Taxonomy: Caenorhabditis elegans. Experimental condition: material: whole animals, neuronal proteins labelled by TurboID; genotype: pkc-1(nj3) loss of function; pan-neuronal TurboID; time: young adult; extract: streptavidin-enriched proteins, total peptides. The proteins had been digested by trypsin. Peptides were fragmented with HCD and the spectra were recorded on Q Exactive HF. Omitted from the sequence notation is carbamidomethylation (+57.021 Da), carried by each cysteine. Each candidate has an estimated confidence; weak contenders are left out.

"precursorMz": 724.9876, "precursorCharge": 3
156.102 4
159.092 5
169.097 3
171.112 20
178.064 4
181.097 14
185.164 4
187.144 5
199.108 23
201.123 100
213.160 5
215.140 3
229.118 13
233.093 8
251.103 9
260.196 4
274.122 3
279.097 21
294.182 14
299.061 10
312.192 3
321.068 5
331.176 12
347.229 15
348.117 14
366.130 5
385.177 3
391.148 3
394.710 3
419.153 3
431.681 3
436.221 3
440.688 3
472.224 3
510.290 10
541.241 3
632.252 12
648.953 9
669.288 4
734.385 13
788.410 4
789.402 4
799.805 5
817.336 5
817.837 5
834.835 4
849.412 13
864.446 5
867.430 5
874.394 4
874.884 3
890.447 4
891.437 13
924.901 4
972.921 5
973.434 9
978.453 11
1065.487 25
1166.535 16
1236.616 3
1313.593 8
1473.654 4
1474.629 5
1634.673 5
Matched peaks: {"y(2) +IK": 260.20, "y(3) +S": 347.23, "y(4) +Y": 510.29, "y(6) +SH": 734.39, "y(7) +D": 849.41, "y(8) +E": 978.45, "y(9) +S": 1065.49, "y(10) +T": 1166.54, "y(11) +F": 1313.59, "y(13)++ +CC": 817.34, "y(16)++ +PTL": 972.92, "y(16)+++": 648.95, "b(2) +DI": 229.12, "a(2)": 201.12, "internal-PT-CO": 171.11, "internal-PT-H2O": 181.10, "internal-TL-CO": 187.14, "internal-PT": 199.11, "internal-TL": 215.14, "internal-YS-H2O": 233.09, "internal-YS": 251.10, "internal-LC": 274.12, "internal-IPT-H2O": 294.18, "internal-IPT": 312.19, "internal-CC": 321.07, "internal-PTLC": 472.22, "internal-PTLCC": 632.25, "y(13)++ iso1": 817.84}
Candidate peptides:
1. DIPTLCCFTSEDSHYSIK 99%
Modified residues: only the fixed ones
Calculated mass: 2171.9504 Da
Precursor error: -4.3 ppm
Intensity explained: 66%
Backbone bonds with an ion: 11 of 17
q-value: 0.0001
Stretches of unproven order: D1-I2, P3-L5, S13-H14, I17-K18